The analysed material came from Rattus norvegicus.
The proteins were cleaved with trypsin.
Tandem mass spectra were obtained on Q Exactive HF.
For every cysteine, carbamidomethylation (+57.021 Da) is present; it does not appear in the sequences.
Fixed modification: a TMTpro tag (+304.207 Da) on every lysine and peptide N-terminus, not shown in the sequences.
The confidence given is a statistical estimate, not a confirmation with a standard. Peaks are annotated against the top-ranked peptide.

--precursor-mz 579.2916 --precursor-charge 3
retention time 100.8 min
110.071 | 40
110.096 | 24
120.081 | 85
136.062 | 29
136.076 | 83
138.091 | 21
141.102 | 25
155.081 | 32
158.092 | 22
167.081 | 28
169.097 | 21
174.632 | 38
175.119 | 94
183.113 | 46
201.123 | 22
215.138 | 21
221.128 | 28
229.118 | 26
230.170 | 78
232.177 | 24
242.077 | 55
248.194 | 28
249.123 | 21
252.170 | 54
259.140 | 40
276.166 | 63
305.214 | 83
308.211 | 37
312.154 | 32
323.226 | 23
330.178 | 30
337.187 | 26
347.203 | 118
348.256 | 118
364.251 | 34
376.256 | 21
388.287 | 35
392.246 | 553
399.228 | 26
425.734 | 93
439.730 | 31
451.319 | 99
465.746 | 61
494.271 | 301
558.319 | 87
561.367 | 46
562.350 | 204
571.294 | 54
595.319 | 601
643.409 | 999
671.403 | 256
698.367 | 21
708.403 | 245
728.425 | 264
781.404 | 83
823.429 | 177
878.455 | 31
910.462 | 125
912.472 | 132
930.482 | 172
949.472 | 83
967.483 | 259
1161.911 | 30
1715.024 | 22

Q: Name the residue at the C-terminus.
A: R, that is, arginine.

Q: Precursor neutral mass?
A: That works out to 1734.853 Da: (m/z − 1.00728) × 3.

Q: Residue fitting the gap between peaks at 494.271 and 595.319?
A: Taking the difference yields 101.048, in agreement with threonine (T), residue mass 101.048.

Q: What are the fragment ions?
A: immonium F (120.08); y1-17 (158.09); y1 (175.12); internal-DL-28 (201.12); internal-LT (215.14); internal-TF-28 (221.13); internal-DL (229.12); internal-TF (249.12); y2-17 (259.14); y2 (276.17); whole tag (305.21); y3-17 (330.18); y3 (347.20); a1 (364.25); b1 (392.25); y4 (494.27); b3-98 (558.32); y5 (595.32); b4-98 (671.40); y6 (708.40); b5-98 (728.43); y7 (823.43); y8 (910.46); b7-98 (930.48); y9-18 (949.47); y9 (967.48)

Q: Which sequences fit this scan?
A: SPS[Phospho]LGSDLTFATR
Assignment confidence: 98%
Competing matches: -

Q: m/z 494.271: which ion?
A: The peak at m/z 494.271 is assigned to y4, which represents the last 4 residues (FATR), charge 1+.

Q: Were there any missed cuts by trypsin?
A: Count: 0.